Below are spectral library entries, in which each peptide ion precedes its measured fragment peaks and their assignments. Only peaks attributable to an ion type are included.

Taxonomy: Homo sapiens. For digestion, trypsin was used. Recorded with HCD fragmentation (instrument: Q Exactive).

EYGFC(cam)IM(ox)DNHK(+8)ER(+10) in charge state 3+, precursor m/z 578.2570
102.055:5 (a1)
110.072:6 (imm H)
120.081:100 (imm F)
133.043:32 (imm C(cam))
136.076:62 (imm Y)
177.102:32 (GF-CO internal)
185.127:20 (y1)
205.097:5 (GF internal)
246.127:37 (C(cam)I-CO internal)
265.118:49 (a2)
274.121:10 (C(cam)I internal)
275.102:21 (b2-H2O)
308.106:3 (FC(cam) internal)
314.170:9 (y2)
351.195:6 (y5 2+)
365.127:13 (GFC(cam) internal)
408.707:2 (y6 2+)
450.223:9 (y7-CH4SO 2+)
450.279:12 (y3)
482.224:11 (y7 2+)
506.768:10 (y8-CH4SO 2+)
538.767:10 (y8 2+)
586.781:12 (y9-CH4SO 2+)
609.773:5 (y9-H2O 2+)
618.782:15 (y9 2+)
688.825:8 (y11-CH4SO 2+)
701.381:16 (y5)
720.823:5 (y11 2+)
816.409:13 (y6)
899.442:24 (y7-CH4SO)
963.437:7 (y7)
Posterior probability: 0.99

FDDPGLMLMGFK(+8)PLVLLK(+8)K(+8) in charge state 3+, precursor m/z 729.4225
104.053:3 (imm M)
120.081:100 (imm F)
137.116:34 (y1-H2O)
155.081:8 (PG internal)
155.127:5 (y1)
185.092:3 (DP-CO internal)
211.144:3 (PL internal)
213.086:3 (DP internal)
217.136:3 (LM-CO internal)
235.107:19 (a2)
245.132:4 (LM internal)
250.200:4 (LK(+8) internal)
263.102:18 (b2)
268.165:11 (PGL internal)
270.107:6 (DPG internal)
273.227:2 (y2-H2O)
291.236:9 (y2)
302.153:3 (GLM internal)
310.212:4 (PLV internal)
378.129:12 (b3)
383.193:3 (DPGL internal)
385.135:2 (DDPG internal)
399.206:7 (PGLM internal)
404.319:4 (y3)
423.296:4 (PLVL internal)
512.291:5 (PGLML internal)
517.403:4 (y4)
536.380:3 (PLVLL internal)
603.717:2 (y16 3+)
643.328:2 (PGLMLM internal)
649.427:2 (y11 2+)
672.487:3 (PLVLLK(+8) internal)
705.967:2 (y12 2+)
771.489:5 (y13 2+)
826.608:11 (y7)
828.025:2 (y14 2+)
856.543:4 (y15 2+)
905.068:11 (y16 2+)
962.708:2 (y8)
1166.808:10 (y10)
1297.846:7 (y11)
1410.929:4 (y12)
1541.963:2 (y13)
Posterior probability: 0.99

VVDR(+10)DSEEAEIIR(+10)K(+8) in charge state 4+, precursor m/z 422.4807
102.056:100 (imm E)
137.116:6 (y1-H2O)
155.127:10 (y1)
171.149:57 (a2)
173.092:14 (EA-CO internal)
199.144:6 (b2)
201.087:15 (EA internal)
274.206:14 (y4 2+)
280.199:3 (IR(+10) internal)
321.237:18 (y2)
329.721:17 (y5-H2O 2+)
374.246:12 (y6 2+)
429.760:6 (y7-H2O 2+)
434.320:63 (y3)
484.200:10 (DR(+10)DS internal)
496.240:7 (VDR(+10)D internal)
522.325:11 (EIIR(+10) internal)
547.405:72 (y4)
604.319:30 (y10 2+)
658.434:18 (y5-H2O)
676.447:52 (y5)
729.465:3 (y6-H2O)
735.877:3 (y12-H2O 2+)
744.886:6 (y12 2+)
747.483:29 (y6)
858.512:5 (y7-H2O)
Posterior probability: 0.99